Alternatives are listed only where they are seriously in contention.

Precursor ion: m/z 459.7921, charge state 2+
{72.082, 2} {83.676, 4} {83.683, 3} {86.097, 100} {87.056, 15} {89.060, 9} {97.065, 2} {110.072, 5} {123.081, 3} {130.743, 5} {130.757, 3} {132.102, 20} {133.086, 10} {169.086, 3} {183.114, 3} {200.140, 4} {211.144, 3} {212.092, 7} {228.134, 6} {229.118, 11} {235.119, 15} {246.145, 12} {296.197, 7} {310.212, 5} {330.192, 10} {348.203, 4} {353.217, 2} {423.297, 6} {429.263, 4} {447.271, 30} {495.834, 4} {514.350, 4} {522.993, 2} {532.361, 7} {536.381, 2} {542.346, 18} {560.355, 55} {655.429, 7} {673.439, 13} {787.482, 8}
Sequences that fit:
1. HPLVILNI (confidence 99%)
Monoisotopic mass: 917.5698 Da; Precursor mass error: -0.2 ppm; Share of listed intensity explained: 83%; Backbone bonds with an ion: 6 of 7; From protein: COP9 signalosome complex subunit 6 (COPS6, Q7L5N1); Residues: 44-51; Protein's organism: Homo sapiens; Observed mass: 917.570 Da
Ions assigned: 72.082 is immonium V, 86.097 is immonium L/I, 87.056 is immonium N, 110.072 is immonium H, 132.102 is y1, 211.144 is internal-PL, 228.134 is y2-H2O, 229.118 is y2-NH3, 235.119 is b2, 246.145 is y2, 310.212 is internal-PLV, 330.192 is b3-H2O, 348.203 is b3, 423.297 is internal-PLVI, 429.263 is b4-H2O, 447.271 is b4, 532.361 is a5, 536.381 is internal-PLVIL, 542.346 is b5-H2O, 560.355 is b5, 655.429 is b6-H2O, 673.439 is b6, 787.482 is b7

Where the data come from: Organism of origin: Homo sapiens. Sample conditions: material: leukemic blasts; clinical group: acute myeloid leukemia; extract: MHC class I peptides. Enzyme field: none; sample not digested. Which instrument? Q Exactive HF.